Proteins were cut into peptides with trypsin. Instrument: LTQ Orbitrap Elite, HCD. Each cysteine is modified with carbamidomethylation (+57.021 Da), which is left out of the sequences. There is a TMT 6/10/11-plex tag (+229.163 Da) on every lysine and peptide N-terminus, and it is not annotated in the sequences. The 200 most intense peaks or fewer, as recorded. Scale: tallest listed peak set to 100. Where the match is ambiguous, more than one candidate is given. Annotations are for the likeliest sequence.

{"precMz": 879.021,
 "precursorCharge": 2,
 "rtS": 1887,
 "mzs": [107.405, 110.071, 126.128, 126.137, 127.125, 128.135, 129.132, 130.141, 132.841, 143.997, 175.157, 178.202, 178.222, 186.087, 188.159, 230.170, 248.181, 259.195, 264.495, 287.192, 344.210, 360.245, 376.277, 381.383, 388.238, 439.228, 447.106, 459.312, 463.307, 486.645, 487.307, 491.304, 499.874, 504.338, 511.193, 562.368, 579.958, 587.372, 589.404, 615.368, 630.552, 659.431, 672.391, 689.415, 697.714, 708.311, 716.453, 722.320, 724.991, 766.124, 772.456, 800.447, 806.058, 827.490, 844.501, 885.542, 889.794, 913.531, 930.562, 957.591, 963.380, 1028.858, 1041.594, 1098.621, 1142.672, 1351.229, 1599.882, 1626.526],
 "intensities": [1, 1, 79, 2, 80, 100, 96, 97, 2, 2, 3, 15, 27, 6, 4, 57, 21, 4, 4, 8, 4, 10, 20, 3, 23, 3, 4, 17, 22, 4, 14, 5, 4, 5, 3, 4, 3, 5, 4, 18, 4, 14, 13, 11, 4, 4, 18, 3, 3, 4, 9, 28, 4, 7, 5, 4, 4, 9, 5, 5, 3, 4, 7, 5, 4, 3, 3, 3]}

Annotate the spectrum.
376.277 [y1]; 463.307 [y2]; 562.368 [y3]; 659.431 [y4]; 716.453 [y5]; 844.501 [y6]; 957.591 [y7]; 1142.672 [y9]; 287.192 [b1]; 388.238 [b2]; 487.307 [b3]; 615.368 [b4]; 672.391 [b5]; 800.447 [b6]; 913.531 [b7]; 1041.594 [b8]; 1098.621 [b9]; 827.490 [y6-NH3]; 259.195 [a1]; 360.245 [a2]; 459.312 [a3]; 587.372 [a4]; 772.456 [a6]; 885.542 [a7]; 186.087 [internal QG]; 230.170 [intact tag]; 126.128 [reporter ion]; 127.125 [reporter ion]; 128.135 [reporter ion]; 129.132 [reporter ion]; 130.141 [reporter ion]

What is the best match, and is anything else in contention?
* GTVQGQLQGPVSK (99%)

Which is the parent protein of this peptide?
Acylphosphatase-1 (Acyp1, P56376), residues 46 to 58.

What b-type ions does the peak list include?
b1, b2, b3, b4, b5, b6, b7, b8 and b9.

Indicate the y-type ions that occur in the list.
y1, y2, y3, y4, y5, y6, y7 and y9.